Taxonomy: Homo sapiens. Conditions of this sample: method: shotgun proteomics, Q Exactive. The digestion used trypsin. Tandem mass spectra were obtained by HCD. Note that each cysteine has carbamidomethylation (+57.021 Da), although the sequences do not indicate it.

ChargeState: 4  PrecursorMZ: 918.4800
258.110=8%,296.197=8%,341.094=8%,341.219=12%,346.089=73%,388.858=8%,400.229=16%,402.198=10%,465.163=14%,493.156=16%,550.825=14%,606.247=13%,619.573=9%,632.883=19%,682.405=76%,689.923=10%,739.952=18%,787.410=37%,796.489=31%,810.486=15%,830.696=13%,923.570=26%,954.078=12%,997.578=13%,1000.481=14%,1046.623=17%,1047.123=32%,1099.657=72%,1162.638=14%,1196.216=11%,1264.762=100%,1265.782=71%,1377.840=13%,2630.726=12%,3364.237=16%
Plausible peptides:
- DDDFLGGAECSLGQIVSSQVLTLPLMLKPGKPAGR with an M+1 precursor | 50%
- DDDFLGGAECSLGQIVSSQ(+0.98)VLTLPLMLKPGKPAGR | 35%
Protein match: Copine-1 (CPNE1, Q99829)
Location: 90-124
Measured neutral mass: 3669.891 Da (M+1 peak)
Peak identities under the best match: 1264.762 is y(12), 682.405 is y(7), 346.089 is b(3), 1047.123 is y(20)^2+ M+1, 796.489 is y(15)^2+, 923.570 is y(9), 632.883 is y(12)^2+, 739.952 is y(14)^2+, 1046.623 is y(20)^2+, 400.229 is y(4), 493.156 is b(4), 810.486 is y(8), 465.163 is a(4), 1377.840 is y(13), 606.247 is b(5), 341.219 is internal-QIV, 402.198 is internal-VSSQ, 258.110 is internal-GAE